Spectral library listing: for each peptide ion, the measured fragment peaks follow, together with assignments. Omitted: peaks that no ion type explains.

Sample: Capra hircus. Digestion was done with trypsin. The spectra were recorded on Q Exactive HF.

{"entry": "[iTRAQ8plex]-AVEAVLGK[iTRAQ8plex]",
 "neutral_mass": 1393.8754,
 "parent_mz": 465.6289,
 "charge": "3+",
 "msms": [[102.055, 24, "immonium E"], [171.113, 6, "int(AV)"], [229.118, 4, "int(VE)"], [305.208, 12, "whole tag"], [348.252, 5, "a(1)"], [376.245, 60, "b(1)"], [447.319, 10, "a(2)"], [451.313, 19, "y(1)"], [475.314, 45, "b(2)"], [508.336, 85, "y(2)"], [576.361, 8, "a(3)"], [604.356, 100, "b(3)"], [621.418, 25, "y(3)"], [647.399, 10, "a(4)"], [675.393, 81, "b(4)"], [774.457, 13, "b(5)"]]}
Chance of being right: 0.99

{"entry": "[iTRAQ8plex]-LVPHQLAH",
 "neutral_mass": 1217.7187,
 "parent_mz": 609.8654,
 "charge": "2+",
 "msms": [[101.071, 17, "immonium Q"], [110.071, 66, "immonium H"], [156.077, 97, "y(1)"], [157.134, 15, "int(LA-CO)"], [185.129, 4, "int(LA)"], [207.124, 16, "int(PH-CO)"], [209.103, 9, "y(2)-H2O"], [214.156, 4, "int(QL-CO)"], [227.114, 30, "y(2)"], [235.119, 39, "int(PH)"], [242.151, 4, "int(QL)"], [266.125, 9, "int(HQ)"], [313.188, 4, "int(QLA)"], [334.189, 3, "int(VPH)"], [340.199, 6, "y(3)"], [363.177, 30, "int(PHQ)"], [376.240, 29, "b(4)^2"], [379.209, 3, "int(HQL)"], [390.297, 11, "a(1)"], [418.293, 84, "b(1)"], [440.269, 28, "b(5)^2"], [450.244, 7, "y(4)-H2O"], [451.229, 8, "y(4)-NH3"], [468.256, 5, "y(4)"], [476.260, 11, "int(PHQL)"], [489.367, 13, "a(2)"], [496.812, 4, "b(6)^2"], [517.361, 100, "b(2)"], [547.298, 10, "int(PHQLA)"], [605.315, 4, "y(5)"], [614.416, 8, "b(3)"], [702.368, 10, "y(6)"], [723.482, 5, "a(4)"], [751.472, 18, "b(4)"], [851.535, 3, "a(5)"], [879.537, 8, "b(5)"]]}
Chance of being right: 0.99

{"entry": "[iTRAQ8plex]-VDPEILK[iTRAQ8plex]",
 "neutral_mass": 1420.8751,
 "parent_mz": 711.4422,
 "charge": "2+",
 "msms": [[340.186, 13, "int(PEI)"], [342.129, 6, "int(DPE)"], [376.283, 11, "a(1)"], [404.277, 46, "b(1)"], [451.313, 40, "y(1)"], [455.214, 3, "int(DPEI)"], [519.303, 100, "b(2)"], [564.402, 18, "y(2)"], [677.485, 9, "y(3)"], [702.435, 3, "precursor-H2O^2"], [717.407, 5, "a(4)"], [745.404, 17, "b(4)"], [830.487, 4, "a(5)"], [858.485, 7, "b(5)"], [903.575, 31, "y(5)"], [971.559, 5, "b(6)"], [1018.607, 4, "y(6)"]]}
Chance of being right: 0.90

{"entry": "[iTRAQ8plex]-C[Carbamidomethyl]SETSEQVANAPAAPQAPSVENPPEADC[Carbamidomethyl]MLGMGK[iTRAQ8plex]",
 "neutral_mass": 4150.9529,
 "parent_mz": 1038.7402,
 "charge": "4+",
 "msms": [[101.071, 30, "immonium Q"], [102.055, 20, "immonium E"], [141.103, 28, "int(AP-CO)"], [169.097, 42, "int(AP)"], [171.112, 13, "int(VA)"], [186.088, 35, "int(AN)"], [226.119, 69, "int(PQ)"], [240.135, 45, "int(APA)"], [257.126, 14, "int(ANA)"], [297.156, 81, "int(APQ)"], [305.212, 13, "whole tag"], [324.157, 27, "int(PPE)"], [413.204, 25, "int(PSVE)"], [451.315, 19, "y(1)"], [465.242, 74, "b(1)"], [481.237, 12, "int(PQAPS)"], [508.346, 43, "y(2)"], [510.221, 38, "int(PPEAD)"], [536.285, 43, "int(PAAPQA)"], [639.379, 26, "y(3)"], [681.310, 53, "b(3)"], [696.401, 79, "y(4)"], [782.368, 54, "b(4)"], [805.387, 60, "y(12)^2"], [809.477, 32, "y(5)"], [851.384, 28, "b(5)-H2O"], [869.397, 36, "b(5)"], [998.434, 57, "b(6)"], [1100.540, 19, "y(7)"], [1126.493, 100, "b(7)"], [1225.562, 37, "b(8)"], [1286.608, 16, "y(9)"], [1296.607, 18, "b(9)"], [1410.647, 22, "b(10)"], [1481.679, 25, "b(11)"], [1512.726, 24, "y(11)"], [1609.783, 25, "y(12)"], [1610.790, 31, "y(12) M+1"]]}
Chance of being right: 0.99